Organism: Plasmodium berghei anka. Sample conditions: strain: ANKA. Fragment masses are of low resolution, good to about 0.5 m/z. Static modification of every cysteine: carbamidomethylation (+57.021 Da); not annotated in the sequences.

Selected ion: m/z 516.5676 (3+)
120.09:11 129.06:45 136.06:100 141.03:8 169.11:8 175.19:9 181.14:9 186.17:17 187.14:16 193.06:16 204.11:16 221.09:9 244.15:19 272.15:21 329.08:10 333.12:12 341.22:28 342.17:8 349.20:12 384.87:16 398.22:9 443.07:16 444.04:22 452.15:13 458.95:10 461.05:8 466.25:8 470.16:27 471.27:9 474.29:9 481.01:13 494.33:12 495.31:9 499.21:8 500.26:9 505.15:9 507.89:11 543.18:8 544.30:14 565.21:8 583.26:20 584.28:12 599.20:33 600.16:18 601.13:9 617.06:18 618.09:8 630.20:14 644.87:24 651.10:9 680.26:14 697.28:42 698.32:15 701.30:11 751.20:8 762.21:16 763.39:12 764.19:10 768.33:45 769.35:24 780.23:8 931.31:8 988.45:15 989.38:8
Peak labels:
* 129.06 = y1-H2O
* 136.06 = immonium Y
* 204.11 = y2
* 329.08 = b3-NH3
* 341.22 = y3
* 349.20 = y6++
* 384.87 = y7++
* 443.07 = b4-H2O
* 444.04 = b4-NH3
* 452.15 = y4-H2O
* 461.05 = b4
* 466.25 = y8++
* 470.16 = y4
* 471.27 = y4 13C
* 543.18 = b5-NH3
* 544.30 = y10++
* 565.21 = y5-H2O
* 583.26 = y5
* 599.20 = b6-H2O
* 630.20 = y12++
* 680.26 = y6-NH3
* 697.28 = y6
* 698.32 = y6 13C
* 701.30 = b13++ or y13-H2O++
* 762.21 = b7-H2O
* 768.33 = y7
* 769.35 = y7 13C
* 780.23 = b7
* 931.31 = y8
* 988.45 = y9
* 989.38 = y9 13C
Candidate: QCGDVGYANIEHGK
Confidence: 99%
Not ruled out: none
Modified residues: only the fixed ones; Mass error: -1.6 ppm; Explained intensity: 62%; Bond coverage: 10 of 13